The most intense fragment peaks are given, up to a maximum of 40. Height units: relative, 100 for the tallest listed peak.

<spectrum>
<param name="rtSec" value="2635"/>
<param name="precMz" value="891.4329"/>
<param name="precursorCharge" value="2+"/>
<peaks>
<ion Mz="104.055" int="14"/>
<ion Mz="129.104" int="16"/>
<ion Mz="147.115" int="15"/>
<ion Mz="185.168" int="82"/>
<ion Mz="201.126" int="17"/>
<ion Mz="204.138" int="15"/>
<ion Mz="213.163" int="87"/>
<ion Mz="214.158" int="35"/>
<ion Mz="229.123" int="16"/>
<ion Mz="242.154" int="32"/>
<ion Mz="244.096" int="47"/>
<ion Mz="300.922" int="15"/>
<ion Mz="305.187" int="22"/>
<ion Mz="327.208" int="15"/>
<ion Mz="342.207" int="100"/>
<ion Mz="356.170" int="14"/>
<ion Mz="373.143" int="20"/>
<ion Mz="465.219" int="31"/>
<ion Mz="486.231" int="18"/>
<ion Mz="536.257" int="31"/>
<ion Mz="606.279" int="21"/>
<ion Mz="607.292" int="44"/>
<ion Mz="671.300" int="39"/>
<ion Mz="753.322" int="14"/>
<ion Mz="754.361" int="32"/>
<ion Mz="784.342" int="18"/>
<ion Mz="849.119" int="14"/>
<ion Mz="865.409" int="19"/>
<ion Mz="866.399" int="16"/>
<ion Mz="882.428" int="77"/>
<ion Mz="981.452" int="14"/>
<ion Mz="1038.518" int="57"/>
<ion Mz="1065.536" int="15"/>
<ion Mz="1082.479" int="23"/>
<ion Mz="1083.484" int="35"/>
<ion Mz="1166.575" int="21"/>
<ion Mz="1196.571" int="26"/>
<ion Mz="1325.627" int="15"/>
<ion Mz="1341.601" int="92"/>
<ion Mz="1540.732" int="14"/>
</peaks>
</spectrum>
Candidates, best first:
1) QLMDQQGVQFAAC[Carbamidomethyl]TGK (confidence 99%)
Mods: carbamidomethylation on C13 | Error: +15.5 ppm | Measured neutral mass: 1780.851 Da
What each peak is: y(1) = 147.115, y(2) = 204.138, y(3) = 305.187, y(4) = 465.219, y(5) = 536.257, y(6) = 607.292, y(7) = 754.361, y(8) = 882.428, y(10) = 1038.518, y(11) = 1166.575, b(2) = 242.154, y(1)-18 = 129.104, y(8)-17 = 865.409, b(3)-17 = 356.170, b(7)-17 = 784.342, a(2) = 214.158, Imm-M = 104.055
Likely also present: IVNEELTDLM[Oxidation]GGEESK, 2+, precursor 890.43. Ions: b(2) = 213.163, b(3) = 327.208, y(6) = 606.279, y(7) = 753.322, y(8) = 866.399, y(10) = 1082.479

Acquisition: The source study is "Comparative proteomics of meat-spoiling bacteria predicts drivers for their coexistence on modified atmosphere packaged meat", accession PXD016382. The digestion used trypsin. The fragmentation method was HCD, and the measurements were made on Q Exactive HF-X.